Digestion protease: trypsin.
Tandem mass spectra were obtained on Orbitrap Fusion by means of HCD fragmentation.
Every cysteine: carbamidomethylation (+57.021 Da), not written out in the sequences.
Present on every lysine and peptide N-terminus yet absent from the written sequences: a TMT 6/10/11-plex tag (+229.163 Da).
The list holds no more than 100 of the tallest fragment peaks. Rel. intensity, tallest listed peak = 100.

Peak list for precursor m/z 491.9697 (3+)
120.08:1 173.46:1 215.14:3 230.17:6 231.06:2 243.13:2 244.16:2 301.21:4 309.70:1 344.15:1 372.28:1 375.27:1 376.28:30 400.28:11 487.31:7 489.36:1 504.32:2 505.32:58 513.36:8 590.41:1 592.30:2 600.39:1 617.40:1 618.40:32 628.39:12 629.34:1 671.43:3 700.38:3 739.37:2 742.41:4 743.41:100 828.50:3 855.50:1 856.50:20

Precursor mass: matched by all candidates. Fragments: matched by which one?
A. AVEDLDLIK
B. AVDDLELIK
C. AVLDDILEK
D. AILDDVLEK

Select C (AVLDDILEK). The b and y ions that match come to 4 for A, 5 for B, 10 for C and 6 for D.

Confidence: 99%
Fragment assignments: 376.28 [y1+] | 505.32 [y2+] | 618.40 [y3+] | 309.70 [y3++] | 301.21 [b1+] | 400.28 [b2+] | 513.36 [b3+] | 628.39 [b4+] | 743.41 [b5+] | 856.50 [b6+] | 487.31 [y2-H2O+] | 244.16 [y2-H2O++] | 600.39 [y3-H2O+] | 828.50 [y5-H2O+] | 372.28 [a2+] | 215.14 [int. LE-CO] | 231.06 [int. DD] | 243.13 [int. LE] | 344.15 [int. LDD] | 230.17 [intact tag]